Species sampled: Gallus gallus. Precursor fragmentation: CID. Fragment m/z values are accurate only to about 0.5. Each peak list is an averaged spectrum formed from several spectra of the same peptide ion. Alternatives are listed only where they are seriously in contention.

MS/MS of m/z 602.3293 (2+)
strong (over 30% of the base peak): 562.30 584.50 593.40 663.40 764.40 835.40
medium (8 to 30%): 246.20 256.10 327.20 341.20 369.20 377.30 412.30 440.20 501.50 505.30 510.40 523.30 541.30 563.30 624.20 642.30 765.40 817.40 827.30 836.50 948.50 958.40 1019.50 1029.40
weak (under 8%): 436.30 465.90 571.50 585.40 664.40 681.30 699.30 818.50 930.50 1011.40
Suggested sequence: IAALATTGQMAR - high, 99%
Chemical formula: C50H90N16O16S
Matched intensity: 82%
Organism: Gallus gallus
Order not fixed by the main ion series: I1-A2
Identified fragments:
y2: 246.20
y3: 377.30
y4: 505.30
y5: 562.30
y6: 663.40
y7: 764.40
y8: 835.40
y9: 948.50
y10: 1019.50
y10^2+: 510.40
b3: 256.10
b4: 369.20
b5: 440.20
b6: 541.30
b7: 642.30
b8: 699.30
b9: 827.30
b10: 958.40
b11: 1029.40
y8-H2O: 817.40
y9-H2O^2+: 465.90
b6-H2O: 523.30
b8-H2O: 681.30
b11-H2O: 1011.40
a4: 341.20
a5: 412.30
precursor-H2O^2+: 593.40
y5 13C: 563.30
y6 13C: 664.40
y7 13C: 765.40
y8 13C: 836.50